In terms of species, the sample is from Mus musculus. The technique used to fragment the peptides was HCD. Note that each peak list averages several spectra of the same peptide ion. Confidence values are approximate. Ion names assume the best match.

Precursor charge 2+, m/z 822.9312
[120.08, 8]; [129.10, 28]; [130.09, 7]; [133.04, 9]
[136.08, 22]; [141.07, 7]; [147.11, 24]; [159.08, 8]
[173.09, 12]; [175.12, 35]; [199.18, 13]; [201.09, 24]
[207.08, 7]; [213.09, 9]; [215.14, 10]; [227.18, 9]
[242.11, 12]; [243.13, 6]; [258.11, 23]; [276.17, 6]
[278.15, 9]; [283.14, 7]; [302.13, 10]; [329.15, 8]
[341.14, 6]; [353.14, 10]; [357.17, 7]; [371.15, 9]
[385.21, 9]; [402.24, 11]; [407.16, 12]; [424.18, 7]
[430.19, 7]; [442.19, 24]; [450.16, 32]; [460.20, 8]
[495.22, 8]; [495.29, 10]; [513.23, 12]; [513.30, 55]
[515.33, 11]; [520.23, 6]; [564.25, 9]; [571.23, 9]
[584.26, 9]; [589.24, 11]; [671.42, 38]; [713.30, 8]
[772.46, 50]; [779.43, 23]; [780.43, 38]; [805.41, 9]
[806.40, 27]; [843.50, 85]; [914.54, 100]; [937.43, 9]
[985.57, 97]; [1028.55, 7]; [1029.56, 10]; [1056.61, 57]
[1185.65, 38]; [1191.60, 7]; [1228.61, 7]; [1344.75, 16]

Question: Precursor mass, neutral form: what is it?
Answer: Neutral mass = 2 × (m/z − 1.00728) = 1643.848 Da.

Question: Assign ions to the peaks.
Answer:
141.07,int(TG-18)
159.08,int(TG)
173.09,a2
175.12,y1
201.09,b2
302.13,b3
341.14,b4-18
402.24,y4
442.19,b5-18
460.20,b5
515.33,y5
571.23,b6-18
589.24,b6
671.42,y7
713.30,b8-18
772.46,y8
843.50,y9
914.54,y10
985.57,y11
1056.61,y12
1185.65,y13

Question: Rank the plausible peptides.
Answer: AETGTEAAAATGVIGGIR (99%)

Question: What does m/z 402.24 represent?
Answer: The ion y4 gives the peak at m/z 402.24; it corresponds to the last 4 residues (GGIR), charge 1+.

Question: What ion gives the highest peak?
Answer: The ion observed at m/z 914.54 is y10. It represents the last 10 residues (AATGVIGGIR), charge 1+.

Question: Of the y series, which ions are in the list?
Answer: y1, y4, y5, y7, y8, y9, y10, y11, y12 and y13.